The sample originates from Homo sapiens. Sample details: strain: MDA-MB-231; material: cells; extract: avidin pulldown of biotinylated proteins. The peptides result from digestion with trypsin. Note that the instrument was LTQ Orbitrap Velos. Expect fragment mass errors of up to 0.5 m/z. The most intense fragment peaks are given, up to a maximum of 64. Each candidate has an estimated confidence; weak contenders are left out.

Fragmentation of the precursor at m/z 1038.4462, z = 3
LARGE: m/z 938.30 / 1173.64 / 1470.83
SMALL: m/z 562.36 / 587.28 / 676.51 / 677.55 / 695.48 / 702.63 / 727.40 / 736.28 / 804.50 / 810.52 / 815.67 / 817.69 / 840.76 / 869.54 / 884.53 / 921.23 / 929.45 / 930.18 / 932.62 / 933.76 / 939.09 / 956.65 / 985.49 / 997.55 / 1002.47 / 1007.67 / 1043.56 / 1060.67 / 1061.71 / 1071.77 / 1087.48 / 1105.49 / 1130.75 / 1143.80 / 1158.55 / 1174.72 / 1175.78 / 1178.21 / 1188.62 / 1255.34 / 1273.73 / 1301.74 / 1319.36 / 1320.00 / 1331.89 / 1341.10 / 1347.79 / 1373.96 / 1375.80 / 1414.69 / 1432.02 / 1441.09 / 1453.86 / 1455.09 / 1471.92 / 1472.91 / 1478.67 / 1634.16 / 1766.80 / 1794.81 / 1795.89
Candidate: NHSSASFSSSITINTTC[Carbamidomethyl]C[Carbamidomethyl]S[Formyl]SSSSSSSSLSK, 20%; alternatively NHSSASFSSSITINTTC[Carbamidomethyl]C[Carbamidomethyl]SS[Formyl]SSSSSSSLSK, 10%
Too few site-determining ions to place the modification firmly.
Fragment ions (first sequence):
m/z 695.48: y7
m/z 840.76: y16 2+
m/z 869.54: y9
m/z 938.30: y10-H2O
m/z 1043.56: y11
m/z 1087.48: b11-H2O
m/z 1105.49: b11
m/z 1158.55: y12
m/z 1188.62: b12-H2O
m/z 1478.67: y14
m/z 1794.81: y17